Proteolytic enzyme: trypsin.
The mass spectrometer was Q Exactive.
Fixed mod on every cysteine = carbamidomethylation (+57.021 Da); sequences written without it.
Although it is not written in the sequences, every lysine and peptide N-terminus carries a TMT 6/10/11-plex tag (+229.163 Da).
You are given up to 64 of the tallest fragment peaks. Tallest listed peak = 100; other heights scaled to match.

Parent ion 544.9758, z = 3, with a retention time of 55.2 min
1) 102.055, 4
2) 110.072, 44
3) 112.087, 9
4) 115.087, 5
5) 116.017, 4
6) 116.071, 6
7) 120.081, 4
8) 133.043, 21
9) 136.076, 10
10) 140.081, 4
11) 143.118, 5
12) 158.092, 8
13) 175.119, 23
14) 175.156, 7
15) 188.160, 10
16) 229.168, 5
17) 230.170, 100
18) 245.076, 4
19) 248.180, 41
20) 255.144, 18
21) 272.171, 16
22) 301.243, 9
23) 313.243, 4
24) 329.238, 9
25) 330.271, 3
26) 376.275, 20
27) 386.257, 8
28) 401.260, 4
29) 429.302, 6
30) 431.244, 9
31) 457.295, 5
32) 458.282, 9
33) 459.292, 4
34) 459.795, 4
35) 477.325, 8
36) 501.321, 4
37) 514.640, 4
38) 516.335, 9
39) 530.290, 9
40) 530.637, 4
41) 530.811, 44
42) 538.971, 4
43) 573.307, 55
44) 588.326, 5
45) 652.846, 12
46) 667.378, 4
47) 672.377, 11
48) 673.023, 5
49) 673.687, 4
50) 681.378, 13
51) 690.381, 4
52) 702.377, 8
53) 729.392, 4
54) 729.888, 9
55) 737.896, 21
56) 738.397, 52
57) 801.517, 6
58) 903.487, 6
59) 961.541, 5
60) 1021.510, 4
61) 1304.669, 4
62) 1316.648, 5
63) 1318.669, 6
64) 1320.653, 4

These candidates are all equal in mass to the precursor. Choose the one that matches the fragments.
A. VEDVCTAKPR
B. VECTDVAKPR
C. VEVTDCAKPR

A, peptide VEDVCTAKPR. Matched b and y ions: 14 for A, 8 for B and 8 for C.

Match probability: 0.99
Peak assignments:
* 175.119 = y1
* 272.171 = y2
* 801.517 = y5
* 401.260 = y5^2
* 961.541 = y6
* 530.811 = y7^2
* 588.326 = y8^2
* 1304.669 = y9
* 652.846 = y9^2
* 329.238 = b1
* 458.282 = b2
* 573.307 = b3
* 672.377 = b4
* 681.378 = b8^2
* 158.092 = y1-NH3
* 255.144 = y2-NH3
* 301.243 = a1
* 538.971 = prec-H2O^3
* 690.381 = int. CTAK
* 102.055 = imm. E
* 112.087 = imm. R-NH3
* 133.043 = imm. C(cam)
* 230.170 = whole tag